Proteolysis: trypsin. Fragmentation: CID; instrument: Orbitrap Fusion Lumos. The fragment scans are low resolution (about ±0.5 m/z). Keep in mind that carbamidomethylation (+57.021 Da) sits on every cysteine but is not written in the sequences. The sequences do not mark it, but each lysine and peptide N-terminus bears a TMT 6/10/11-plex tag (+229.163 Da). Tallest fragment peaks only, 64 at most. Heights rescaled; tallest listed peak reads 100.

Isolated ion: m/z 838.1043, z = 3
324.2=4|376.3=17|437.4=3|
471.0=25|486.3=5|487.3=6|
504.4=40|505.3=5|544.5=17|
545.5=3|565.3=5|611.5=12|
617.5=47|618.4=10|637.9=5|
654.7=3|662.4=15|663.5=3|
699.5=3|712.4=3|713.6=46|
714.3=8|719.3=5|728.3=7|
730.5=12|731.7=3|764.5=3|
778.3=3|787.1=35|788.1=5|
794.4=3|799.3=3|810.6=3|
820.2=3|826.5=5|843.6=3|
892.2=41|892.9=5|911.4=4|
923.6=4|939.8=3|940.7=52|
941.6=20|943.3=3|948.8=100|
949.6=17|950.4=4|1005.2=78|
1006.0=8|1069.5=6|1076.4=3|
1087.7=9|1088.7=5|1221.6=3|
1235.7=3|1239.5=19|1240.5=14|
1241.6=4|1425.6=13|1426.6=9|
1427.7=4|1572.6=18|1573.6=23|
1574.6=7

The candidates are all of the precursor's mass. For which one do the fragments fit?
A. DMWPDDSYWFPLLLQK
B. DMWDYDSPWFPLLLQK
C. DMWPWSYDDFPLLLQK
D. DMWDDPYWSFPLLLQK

DMWPDDSYWFPLLLQK, labeled A. Matched b and y ions per candidate: 17 for A, 15 for B, 12 for C and 14 for D.

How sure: confident
Ion assignments:
y1 376.3
y2 504.4
y3 617.5
y4 730.5
y5 843.6
y6 940.7
y6++ 471.0
y7 1087.7
y7++ 544.5
y11++ 820.2
b3 662.4
b7 1076.4
b8 1239.5
b9 1425.6
b9++ 713.6
b10 1572.6
b10++ 787.1
b12++ 892.2
b13++ 948.8
b14++ 1005.2
y2-H2O 486.3
y2-NH3 487.3
y4-H2O 712.4
y6-NH3 923.6
b8-H2O 1221.6
b8-H2O++ 611.5
y2 isotope 505.3
y3 isotope 618.4
b3 isotope 663.5
y4 isotope 731.7
y6 isotope 941.6
y7 isotope 1088.7
b8 isotope 1240.5
b9 isotope 1426.6